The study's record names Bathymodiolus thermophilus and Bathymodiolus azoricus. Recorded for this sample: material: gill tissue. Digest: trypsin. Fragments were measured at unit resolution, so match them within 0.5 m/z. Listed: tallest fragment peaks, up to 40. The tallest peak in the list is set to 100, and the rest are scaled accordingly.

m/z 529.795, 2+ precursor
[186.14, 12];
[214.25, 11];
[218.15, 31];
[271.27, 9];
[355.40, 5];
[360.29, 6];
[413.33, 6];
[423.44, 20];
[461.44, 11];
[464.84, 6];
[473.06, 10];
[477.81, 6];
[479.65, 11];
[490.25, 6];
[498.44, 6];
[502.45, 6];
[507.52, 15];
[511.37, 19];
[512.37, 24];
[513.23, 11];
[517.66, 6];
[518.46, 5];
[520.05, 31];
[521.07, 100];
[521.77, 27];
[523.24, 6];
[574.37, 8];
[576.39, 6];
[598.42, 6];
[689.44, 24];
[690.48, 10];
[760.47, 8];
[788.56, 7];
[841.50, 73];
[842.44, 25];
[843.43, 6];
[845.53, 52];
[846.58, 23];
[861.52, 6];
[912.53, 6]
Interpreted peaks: 186.14 a2; 214.25 b2; 218.15 y2; 271.27 b3; 423.44 y8++; 461.44 y4; 473.06 y9++; 521.07 prec-H2O++; 576.39 y5; 598.42 b6; 689.44 y6; 690.48 y6 M+1; 788.56 y7; 841.50 b8; 842.44 b8 M+1; 845.53 y8; 846.58 y8 M+1; 912.53 b9
Likeliest peptide: NVGVLDKDAK
Estimated confidence: 99%
Modified residues: none
Chemical formula: C45H79N13O16
Theoretical neutral mass: 1057.5768 Da
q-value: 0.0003
Neutral mass: 1057.575 Da
Residues the ladder does not order: K7-D8